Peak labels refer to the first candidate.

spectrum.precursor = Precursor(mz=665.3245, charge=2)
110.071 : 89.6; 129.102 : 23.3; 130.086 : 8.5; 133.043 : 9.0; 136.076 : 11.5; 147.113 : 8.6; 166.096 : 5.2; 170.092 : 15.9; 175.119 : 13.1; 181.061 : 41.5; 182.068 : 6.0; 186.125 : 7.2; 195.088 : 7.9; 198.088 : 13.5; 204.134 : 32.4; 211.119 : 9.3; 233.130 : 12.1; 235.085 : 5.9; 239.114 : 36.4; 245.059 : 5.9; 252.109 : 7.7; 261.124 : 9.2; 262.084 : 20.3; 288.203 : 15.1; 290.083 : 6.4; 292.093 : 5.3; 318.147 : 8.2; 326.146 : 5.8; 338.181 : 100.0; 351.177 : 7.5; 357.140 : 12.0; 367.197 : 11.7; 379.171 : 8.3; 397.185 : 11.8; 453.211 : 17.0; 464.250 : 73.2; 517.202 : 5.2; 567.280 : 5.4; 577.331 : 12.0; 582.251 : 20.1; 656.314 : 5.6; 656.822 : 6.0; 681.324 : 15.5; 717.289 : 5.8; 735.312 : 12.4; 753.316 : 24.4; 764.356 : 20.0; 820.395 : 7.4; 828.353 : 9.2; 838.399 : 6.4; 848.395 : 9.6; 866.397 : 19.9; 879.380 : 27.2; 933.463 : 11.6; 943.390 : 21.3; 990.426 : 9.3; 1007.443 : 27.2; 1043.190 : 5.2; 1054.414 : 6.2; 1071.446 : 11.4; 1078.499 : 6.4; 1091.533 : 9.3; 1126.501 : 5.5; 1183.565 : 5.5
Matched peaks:
y(1) +K	147.113
y(2) +G	204.134
y(3) +Y	367.197
y(4) +P	464.250
y(5) +I	577.331
y(9)	933.463
y(11) +GT	1091.533
b(2) +HT	239.114
b(4) +GT	397.185
b(8)	753.316
b(9) +I	866.397
b(11) +PY	1126.501
y(1)-H2O	129.102
y(1)-NH3	130.086
y(2)-H2O	186.125
b(4)-H2O	379.171
b(8)-H2O	735.312
b(9)-H2O	848.395
a(2)	211.119
a(9)	838.399
precursor-H2O^2+	656.314
precursor-NH3^2+	656.822
int. PY-CO	233.130
int. PY	261.124
int. PYG	318.147
int. PSGD	357.140
int. PSGDIP	567.280
imm H	110.071
imm Y	136.076
Best hit: HTGTPSGDIPYGK (99%)
Modifications: none
Bond coverage: 7 of 12
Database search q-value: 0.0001
Protein's organism: Homo sapiens
Precursor neutral mass: 1328.634 Da
Residues whose order the peaks leave open: H1-T2, G3-T4, P5-D8

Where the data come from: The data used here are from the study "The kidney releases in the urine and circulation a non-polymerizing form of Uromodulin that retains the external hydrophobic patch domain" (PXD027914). The sample was prepared from Homo sapiens. Protease used: trypsin. The method of fragmentation was HCD.